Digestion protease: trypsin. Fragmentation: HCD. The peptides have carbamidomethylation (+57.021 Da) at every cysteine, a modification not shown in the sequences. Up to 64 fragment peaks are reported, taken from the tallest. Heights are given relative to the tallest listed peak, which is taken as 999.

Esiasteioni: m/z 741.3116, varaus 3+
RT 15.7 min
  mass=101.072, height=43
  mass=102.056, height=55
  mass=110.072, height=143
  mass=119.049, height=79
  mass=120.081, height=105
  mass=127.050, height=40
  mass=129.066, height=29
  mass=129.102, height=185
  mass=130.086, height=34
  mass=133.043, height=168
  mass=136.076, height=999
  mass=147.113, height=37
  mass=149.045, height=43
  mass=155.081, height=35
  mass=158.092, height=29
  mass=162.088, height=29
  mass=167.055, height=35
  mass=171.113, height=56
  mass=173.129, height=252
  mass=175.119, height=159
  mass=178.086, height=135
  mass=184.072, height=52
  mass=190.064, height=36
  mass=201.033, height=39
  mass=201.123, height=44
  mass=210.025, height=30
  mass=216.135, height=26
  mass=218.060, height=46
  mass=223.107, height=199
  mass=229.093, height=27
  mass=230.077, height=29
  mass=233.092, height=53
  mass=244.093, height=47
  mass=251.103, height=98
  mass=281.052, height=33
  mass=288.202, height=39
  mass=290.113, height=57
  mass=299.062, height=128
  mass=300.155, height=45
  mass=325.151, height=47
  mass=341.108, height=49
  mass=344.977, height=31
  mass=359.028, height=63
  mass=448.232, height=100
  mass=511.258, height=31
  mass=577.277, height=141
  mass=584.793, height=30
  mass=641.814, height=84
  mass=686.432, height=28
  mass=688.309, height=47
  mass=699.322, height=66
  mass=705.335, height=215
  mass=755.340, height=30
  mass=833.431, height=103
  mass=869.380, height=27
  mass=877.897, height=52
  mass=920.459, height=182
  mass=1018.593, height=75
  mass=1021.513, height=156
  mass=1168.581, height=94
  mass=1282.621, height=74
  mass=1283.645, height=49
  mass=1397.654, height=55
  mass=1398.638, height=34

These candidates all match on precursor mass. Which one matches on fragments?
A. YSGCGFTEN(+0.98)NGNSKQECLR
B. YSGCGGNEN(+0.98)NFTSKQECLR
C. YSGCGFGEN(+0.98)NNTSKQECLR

B, YSGCGGNEN(+0.98)NFTSKQECLR.

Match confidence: 0.95
Peak identities: 101.07 -> immonium Q; 102.06 -> immonium E; 120.08 -> immonium F; 133.04 -> immonium C(cam); 136.08 -> immonium Y; 158.09 -> y1-NH3; 175.12 -> y1; 190.06 -> int. GC-CO; 216.14 -> int. SK; 218.06 -> int. GC; 223.11 -> a2; 229.09 -> int. GGN; 230.08 -> int. N(+0.98)N; 233.09 -> b2-H2O; 244.09 -> int. NE; 251.10 -> b2; 288.20 -> y2; 290.11 -> b3-H2O; 448.23 -> y3; 511.26 -> y8²⁺; 577.28 -> y4; 584.79 -> y9²⁺; 641.81 -> y10²⁺; 688.31 -> y5-NH3; 699.32 -> y11²⁺; 705.34 -> y5; 755.34 -> y12-NH3²⁺; 833.43 -> y6; 869.38 -> y15-NH3²⁺; 877.90 -> y15²⁺; 920.46 -> y7; 1021.51 -> y8; 1168.58 -> y9; 1282.62 -> y10; 1397.65 -> y11